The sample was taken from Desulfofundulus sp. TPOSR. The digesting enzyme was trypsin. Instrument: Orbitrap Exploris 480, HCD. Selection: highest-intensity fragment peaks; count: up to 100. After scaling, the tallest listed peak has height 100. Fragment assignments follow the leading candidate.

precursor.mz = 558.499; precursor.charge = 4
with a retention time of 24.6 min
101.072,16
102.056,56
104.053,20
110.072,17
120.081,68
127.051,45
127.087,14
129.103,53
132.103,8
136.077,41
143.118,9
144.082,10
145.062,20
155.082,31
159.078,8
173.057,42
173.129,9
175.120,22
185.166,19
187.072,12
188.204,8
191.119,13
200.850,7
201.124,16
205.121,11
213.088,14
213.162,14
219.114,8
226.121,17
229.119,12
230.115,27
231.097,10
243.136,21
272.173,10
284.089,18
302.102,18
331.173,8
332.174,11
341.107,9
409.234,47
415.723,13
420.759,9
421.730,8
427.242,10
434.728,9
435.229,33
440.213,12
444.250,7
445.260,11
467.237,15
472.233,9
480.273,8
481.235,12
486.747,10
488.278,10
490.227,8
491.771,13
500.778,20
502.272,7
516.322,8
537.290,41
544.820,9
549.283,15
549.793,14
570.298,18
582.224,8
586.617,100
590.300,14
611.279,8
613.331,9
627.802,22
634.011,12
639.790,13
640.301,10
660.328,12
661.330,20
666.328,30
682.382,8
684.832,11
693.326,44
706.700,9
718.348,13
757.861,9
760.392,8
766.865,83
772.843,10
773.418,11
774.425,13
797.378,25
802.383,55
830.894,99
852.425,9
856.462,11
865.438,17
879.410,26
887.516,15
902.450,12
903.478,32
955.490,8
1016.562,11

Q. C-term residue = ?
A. The residue is arginine (R).

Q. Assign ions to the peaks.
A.
175.120	y1 +R
409.234	y3 +PH
205.121	y3++
480.273	y4 +A
537.290	y5 +G
666.328	y6 +E
797.378	y7 +M
570.298	y10++ +RSV
627.802	y11++ +D
693.326	y12++ +M
766.865	y13++ +F
802.383	y14++ +A
830.894	y15++ +G
879.410	y16++ +P
586.617	y16+++
173.057	b2 +GD
302.102	b3 +E
440.213	y8-NH3++
757.861	y13-H2O++
284.089	b3-H2O
341.107	b4-H2O
145.062	a2
127.087	int. PG-CO
155.082	int. PG
159.078	int. EG-CO
187.072	int. EG
191.119	int. AF-CO
213.088	int. DP
219.114	int. AF
226.121	int. PGA
102.056	imm(E)
104.053	imm(M)
110.072	imm(H)
120.081	imm(F)

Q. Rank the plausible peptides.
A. GDEGDPGAFMDRSVMEGAPHR
Confidence in the match: 0.99

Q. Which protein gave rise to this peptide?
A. NADH-quinone oxidoreductase subunit F (GFC01_01525, A0A6N7ILZ8, Desulfofundulus thermobenzoicus), residues 224 to 244 (not unique: other genes encoding it, 1).

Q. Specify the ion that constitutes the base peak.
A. The identity of the m/z 586.617 peak is y16+++: the last 16 residues (PGAFMDRSVMEGAPHR), charge 3+.